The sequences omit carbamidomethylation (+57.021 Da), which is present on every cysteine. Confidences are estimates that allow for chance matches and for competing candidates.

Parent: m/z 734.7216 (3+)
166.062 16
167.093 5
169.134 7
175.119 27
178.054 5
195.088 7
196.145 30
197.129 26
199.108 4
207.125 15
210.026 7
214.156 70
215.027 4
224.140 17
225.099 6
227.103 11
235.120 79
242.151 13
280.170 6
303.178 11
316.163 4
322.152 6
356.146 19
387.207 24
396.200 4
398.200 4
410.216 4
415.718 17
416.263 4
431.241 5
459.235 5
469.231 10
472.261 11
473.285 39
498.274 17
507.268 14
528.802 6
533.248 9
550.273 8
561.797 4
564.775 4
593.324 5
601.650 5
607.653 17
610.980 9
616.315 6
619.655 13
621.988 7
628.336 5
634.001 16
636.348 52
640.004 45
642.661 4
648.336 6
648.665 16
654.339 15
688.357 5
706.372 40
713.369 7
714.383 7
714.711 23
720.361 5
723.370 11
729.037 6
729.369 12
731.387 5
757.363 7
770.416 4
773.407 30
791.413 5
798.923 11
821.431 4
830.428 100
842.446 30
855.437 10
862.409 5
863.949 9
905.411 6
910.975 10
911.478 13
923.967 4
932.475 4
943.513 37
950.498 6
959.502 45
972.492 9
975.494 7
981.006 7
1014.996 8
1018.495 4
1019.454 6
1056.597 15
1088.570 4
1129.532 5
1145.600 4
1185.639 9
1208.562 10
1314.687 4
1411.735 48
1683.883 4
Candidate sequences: unknown
Precursor neutral mass: 2201.143 Da

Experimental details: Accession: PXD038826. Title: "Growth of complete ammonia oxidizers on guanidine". The sample under study is from Candidatus Nitrospira inopinata. Cells lysed in urea/thiourea, reduced with DTT, alkylated with iodoacetamide, trypsin digested, desalted on C18 ZipTips; nanoLC-MS on Q Exactive HF, Orbitrap MS 350-1550 m/z at 120,000 resolution. Proteolytic enzyme: trypsin. MS/MS on Q Exactive HF, fragmentation by HCD.